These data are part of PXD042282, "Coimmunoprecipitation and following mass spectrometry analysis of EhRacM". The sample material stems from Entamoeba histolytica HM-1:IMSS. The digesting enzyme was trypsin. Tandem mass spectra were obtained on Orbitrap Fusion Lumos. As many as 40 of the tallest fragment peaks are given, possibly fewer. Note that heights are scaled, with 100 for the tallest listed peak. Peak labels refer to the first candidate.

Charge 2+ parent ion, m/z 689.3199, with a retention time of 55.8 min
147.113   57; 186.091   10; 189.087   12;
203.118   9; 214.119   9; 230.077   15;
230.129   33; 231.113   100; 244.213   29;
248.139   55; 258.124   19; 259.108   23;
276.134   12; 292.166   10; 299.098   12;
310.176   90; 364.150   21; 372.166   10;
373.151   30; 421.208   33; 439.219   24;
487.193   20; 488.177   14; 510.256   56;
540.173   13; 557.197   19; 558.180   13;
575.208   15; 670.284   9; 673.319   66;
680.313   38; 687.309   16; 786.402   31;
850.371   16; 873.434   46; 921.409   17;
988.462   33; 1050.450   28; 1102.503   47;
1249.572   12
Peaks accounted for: 147.113 is y1+ +K, 310.176 is y2+ +Y, 439.219 is y3+ +E, 510.256 is y4+ +A, 673.319 is y5+ +Y, 786.402 is y6+ +L, 873.434 is y7+ +S, 988.462 is y8+ +D, 1102.503 is y9+ +N, 1249.572 is y10+ +F, 276.134 is b2+ +QF, 292.166 is y2-H2O+, 421.208 is y3-H2O+, 258.124 is b2-H2O+, 259.108 is b2-NH3+, 372.166 is b3-H2O+, 373.151 is b3-NH3+, 487.193 is b4-H2O+, 488.177 is b4-NH3+, 575.208 is b5-NH3+, 687.309 is b6-H2O+, 850.371 is b7-H2O+, 921.409 is b8-H2O+, 1050.450 is b9-H2O+, 248.139 is a2+, 680.313 is precursor-H2O++, 230.077 is ND internal, 364.150 is YAE internal
Putative IDs: {"QFNDSLYAEYK": 0.99}
Formula: C63H88N14O21; Error: +0.3 ppm; Intensity explained: 76%; Bonds covered: 10 of 10; Taxon: Entamoeba histolytica; Order not fixed by the main ion series: none